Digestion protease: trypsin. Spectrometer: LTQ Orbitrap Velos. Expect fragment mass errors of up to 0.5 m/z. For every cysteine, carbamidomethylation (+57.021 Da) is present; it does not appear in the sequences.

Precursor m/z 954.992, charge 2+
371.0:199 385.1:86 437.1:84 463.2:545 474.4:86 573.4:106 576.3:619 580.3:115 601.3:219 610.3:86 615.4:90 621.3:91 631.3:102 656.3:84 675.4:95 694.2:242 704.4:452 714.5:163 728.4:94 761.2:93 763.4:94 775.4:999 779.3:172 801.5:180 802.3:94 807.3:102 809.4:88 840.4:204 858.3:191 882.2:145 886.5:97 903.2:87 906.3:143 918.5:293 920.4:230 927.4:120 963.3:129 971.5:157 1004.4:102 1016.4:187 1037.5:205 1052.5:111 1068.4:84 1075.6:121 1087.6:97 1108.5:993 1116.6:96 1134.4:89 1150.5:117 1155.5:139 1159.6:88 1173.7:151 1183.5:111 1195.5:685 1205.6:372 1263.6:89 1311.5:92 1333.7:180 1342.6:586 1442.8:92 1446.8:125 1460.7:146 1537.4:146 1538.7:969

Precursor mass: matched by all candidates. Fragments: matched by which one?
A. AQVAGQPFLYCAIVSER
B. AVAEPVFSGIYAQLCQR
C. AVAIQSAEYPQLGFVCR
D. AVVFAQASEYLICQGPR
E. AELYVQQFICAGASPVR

The answer is B, AVAEPVFSGIYAQLCQR.

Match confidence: 99%
Peak labels:
ion	m/z
b_4	371.0
y_3	463.2
y_4	576.3
y_5	704.4
b_7	714.5
y_6	775.4
b_8	801.5
b_9-H2O	840.4
b_9	858.3
y_7-H2O	920.4
b_10	971.5
y_9	1108.5
b_11-H2O	1116.6
b_11	1134.4
y_10	1195.5
b_12	1205.6
b_13	1333.7
y_11	1342.6
b_14	1446.8
y_13	1538.7